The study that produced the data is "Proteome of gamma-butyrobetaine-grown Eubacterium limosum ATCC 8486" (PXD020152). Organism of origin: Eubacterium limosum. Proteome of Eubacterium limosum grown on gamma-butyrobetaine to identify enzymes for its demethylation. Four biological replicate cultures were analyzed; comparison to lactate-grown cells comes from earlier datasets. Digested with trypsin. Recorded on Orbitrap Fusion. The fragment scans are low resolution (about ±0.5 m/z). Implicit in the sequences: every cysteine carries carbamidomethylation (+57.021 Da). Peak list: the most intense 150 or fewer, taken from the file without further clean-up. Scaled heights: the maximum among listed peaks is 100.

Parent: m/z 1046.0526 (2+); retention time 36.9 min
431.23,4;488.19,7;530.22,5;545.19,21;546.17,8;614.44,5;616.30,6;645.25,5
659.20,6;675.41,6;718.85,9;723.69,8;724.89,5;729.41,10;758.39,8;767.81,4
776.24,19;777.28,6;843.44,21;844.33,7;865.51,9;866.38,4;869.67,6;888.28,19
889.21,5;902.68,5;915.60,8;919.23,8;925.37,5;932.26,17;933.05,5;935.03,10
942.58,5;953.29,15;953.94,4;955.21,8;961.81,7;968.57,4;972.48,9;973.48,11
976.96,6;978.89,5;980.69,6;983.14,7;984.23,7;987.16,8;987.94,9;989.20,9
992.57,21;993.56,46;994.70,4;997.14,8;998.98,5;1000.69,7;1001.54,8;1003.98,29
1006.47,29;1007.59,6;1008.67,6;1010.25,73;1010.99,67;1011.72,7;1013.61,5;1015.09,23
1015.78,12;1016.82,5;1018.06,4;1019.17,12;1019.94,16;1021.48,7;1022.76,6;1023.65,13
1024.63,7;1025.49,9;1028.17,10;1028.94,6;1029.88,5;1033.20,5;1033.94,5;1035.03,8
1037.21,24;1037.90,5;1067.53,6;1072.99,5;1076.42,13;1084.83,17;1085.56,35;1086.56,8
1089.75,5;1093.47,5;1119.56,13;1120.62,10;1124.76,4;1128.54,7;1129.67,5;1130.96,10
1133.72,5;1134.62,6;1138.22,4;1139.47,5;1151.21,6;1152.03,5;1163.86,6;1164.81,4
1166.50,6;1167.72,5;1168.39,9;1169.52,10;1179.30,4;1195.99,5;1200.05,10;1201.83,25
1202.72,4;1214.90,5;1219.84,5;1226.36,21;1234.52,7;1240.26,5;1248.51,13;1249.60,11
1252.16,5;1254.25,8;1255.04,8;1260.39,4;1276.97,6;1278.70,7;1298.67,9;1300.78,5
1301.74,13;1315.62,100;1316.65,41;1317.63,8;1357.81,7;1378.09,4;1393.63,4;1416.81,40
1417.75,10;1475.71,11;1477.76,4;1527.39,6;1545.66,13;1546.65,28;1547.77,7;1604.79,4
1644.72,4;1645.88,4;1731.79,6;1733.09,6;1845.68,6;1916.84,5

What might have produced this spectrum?
  GFIEVETPVLYNLAGGANAR - 0.99

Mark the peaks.
  431.23 y(4)
  488.19 y(5)
  545.19 y(6)
  616.30 y(7)
  675.41 b(6)
  729.41 y(8)
  758.39 b(7)-H2O
  776.24 b(7)
  777.28 b(7) M+1
  843.44 y(9)
  844.33 y(9) M+1
  935.03 y(18)-H2O++
  972.48 b(9)
  1006.47 y(10)
  1007.59 y(10) M+1
  1037.21 precursor-H2O++
  1067.53 b(10)-H2O
  1085.56 b(10)
  1086.56 b(10) M+1
  1119.56 y(11)
  1120.62 y(11) M+1
  1248.51 b(11)
  1249.60 b(11) M+1
  1298.67 y(13)-NH3
  1315.62 y(13)
  1316.65 y(13) M+1
  1416.81 y(14)
  1417.75 y(14) M+1
  1475.71 b(13)
  1545.66 y(15)
  1546.65 b(14)
  1547.77 b(14) M+1
  1644.72 y(16)
  1645.88 y(16) M+1
  1731.79 b(17)
  1916.84 b(19)

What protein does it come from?
Lysine--tRNA ligase (lysS, A0AAC9QSX8), residues 185 to 204.

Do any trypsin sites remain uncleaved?
The peptide contains none.

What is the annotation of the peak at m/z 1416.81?
Ion y(14) is the peak at m/z 1416.81: the last 14 residues (TPVLYNLAGGANAR), charge 1+.